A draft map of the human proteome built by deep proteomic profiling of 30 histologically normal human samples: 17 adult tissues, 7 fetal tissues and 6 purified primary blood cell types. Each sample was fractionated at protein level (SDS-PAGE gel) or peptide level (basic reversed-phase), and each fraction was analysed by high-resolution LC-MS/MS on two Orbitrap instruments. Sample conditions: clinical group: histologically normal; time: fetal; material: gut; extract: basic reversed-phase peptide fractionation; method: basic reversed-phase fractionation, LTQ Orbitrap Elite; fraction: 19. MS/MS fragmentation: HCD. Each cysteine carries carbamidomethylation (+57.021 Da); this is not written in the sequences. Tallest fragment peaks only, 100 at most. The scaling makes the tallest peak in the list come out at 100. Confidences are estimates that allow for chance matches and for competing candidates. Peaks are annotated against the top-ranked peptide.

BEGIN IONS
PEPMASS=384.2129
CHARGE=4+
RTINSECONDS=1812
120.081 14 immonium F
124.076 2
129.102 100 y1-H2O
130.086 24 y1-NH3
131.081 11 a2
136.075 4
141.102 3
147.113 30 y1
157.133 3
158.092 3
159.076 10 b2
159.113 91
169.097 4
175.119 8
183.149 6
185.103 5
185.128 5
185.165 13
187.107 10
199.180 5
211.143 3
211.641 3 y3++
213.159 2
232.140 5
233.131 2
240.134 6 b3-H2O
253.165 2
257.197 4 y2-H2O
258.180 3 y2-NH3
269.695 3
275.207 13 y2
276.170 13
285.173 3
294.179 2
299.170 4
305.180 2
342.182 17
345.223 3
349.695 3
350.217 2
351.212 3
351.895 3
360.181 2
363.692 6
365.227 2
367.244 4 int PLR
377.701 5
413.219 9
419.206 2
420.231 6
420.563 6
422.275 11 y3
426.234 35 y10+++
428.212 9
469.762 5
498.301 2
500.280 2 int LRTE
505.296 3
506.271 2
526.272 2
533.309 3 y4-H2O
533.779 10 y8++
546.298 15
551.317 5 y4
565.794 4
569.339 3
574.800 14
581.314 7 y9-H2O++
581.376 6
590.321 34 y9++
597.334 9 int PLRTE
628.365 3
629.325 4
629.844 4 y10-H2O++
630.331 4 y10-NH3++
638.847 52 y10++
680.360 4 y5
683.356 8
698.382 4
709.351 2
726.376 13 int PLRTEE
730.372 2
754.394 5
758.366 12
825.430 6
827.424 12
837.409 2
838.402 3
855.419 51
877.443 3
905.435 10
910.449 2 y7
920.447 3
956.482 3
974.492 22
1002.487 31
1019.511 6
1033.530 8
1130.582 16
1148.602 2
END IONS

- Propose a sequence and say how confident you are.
  ASVPLRTEEEFKK
Match confidence: 99%
Close rivals: none

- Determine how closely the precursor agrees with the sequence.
  Computed m/z 384.2122, giving +1.7 ppm error.

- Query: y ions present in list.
  y1, y2, y3, y4, y5, y7, y8, y9 and y10.

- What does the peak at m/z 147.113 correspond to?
  m/z 147.113 is assigned as y1, that is, the last residue (K), charge 1+.